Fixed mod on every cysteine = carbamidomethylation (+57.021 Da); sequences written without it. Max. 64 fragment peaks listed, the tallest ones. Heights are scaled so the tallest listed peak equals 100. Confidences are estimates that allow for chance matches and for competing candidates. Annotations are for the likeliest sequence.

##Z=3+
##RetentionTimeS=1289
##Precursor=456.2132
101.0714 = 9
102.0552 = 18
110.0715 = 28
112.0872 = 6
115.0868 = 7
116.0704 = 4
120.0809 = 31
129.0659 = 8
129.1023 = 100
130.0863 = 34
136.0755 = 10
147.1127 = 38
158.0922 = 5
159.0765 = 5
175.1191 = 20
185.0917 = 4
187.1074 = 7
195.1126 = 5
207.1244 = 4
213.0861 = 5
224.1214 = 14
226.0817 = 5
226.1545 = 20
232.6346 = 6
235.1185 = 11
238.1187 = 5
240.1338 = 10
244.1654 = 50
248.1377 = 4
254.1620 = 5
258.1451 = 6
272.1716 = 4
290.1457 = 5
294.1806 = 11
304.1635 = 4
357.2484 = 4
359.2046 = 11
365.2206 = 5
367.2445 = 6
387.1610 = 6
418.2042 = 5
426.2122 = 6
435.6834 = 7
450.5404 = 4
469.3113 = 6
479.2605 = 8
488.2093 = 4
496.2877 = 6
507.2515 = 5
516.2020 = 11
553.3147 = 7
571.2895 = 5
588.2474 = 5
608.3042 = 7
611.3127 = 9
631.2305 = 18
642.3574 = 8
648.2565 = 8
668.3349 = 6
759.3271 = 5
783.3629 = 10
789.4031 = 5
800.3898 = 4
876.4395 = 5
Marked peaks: immonium E (102.0552) | immonium R-NH3 (112.0872) | immonium F (120.0809) | y1-H2O (129.1023) | y1-NH3 (130.0863) | y1 (147.1127) | y4^2+ (240.1338) | y2 (294.1806) | y3 (365.2206) | b3 (387.1610) | y7^2+ (426.2122) | b7-H2O^2+ (435.6834) | precursor-NH3^3+ (450.5404) | y4 (479.2605) | a4 (488.2093) | b4 (516.2020) | y5 (608.3042) | b5 (631.2305) | b6 (759.3271)
Leading candidate: DDREDKENAFK (0.99)
Formula: C56H87N17O23; Theoretical neutral mass: 1365.6161 Da; Precursor error: +1.2 ppm; Explained intensity: 47%; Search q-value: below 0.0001; Taxon: Homo sapiens

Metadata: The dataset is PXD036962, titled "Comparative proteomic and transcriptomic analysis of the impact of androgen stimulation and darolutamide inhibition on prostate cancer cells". The analysed material came from Homo sapiens. The peptides result from digestion with trypsin. Spectra were acquired by HCD fragmentation; the instrument was Q Exactive Plus.